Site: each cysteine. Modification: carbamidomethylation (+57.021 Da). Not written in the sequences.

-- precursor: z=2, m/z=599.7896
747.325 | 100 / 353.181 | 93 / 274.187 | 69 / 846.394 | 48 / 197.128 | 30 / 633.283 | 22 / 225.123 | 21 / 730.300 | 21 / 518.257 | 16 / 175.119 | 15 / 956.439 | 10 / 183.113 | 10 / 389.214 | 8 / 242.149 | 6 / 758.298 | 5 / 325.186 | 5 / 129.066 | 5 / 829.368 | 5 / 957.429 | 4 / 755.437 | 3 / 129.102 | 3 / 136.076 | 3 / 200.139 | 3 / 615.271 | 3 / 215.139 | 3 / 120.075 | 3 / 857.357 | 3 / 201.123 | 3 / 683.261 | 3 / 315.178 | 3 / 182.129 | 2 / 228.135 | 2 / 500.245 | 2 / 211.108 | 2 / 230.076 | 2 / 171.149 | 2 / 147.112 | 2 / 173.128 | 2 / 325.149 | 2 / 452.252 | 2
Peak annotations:
* 175.119 = y_1
* 197.128 = a_2
* 200.139 = int QV-CO
* 225.123 = b_2
* 228.135 = int QV
* 230.076 = int ND
* 242.149 = int IQ
* 274.187 = y_2
* 325.186 = a_3
* 353.181 = b_3
* 389.214 = y_3
* 452.252 = b_4
* 500.245 = y_4-H2O
* 518.257 = y_4
* 615.271 = y_5-H2O
* 633.283 = y_5
* 730.300 = y_6-NH3
* 747.325 = y_6
* 829.368 = y_7-NH3
* 846.394 = y_7
* 956.439 = y_8-H2O
* 957.429 = y_8-NH3
Suggested sequence: [Gln->pyro-Glu]-QIQVNDEDVR
Certainty: high
Other possibilities: none
Formula: C49H79N15O20
Calculated mass: 1197.5626 Da
Precursor error: +1.7 ppm
Matched intensity: 89%
Bond coverage: 8 of 9
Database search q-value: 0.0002
Precursor neutral mass: 1197.565 Da

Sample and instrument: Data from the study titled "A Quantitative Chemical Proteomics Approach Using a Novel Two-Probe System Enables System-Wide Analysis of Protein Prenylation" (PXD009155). The study's record names Homo sapiens and Mus musculus. Protein digestion was performed with trypsin. The instrument was Q Exactive.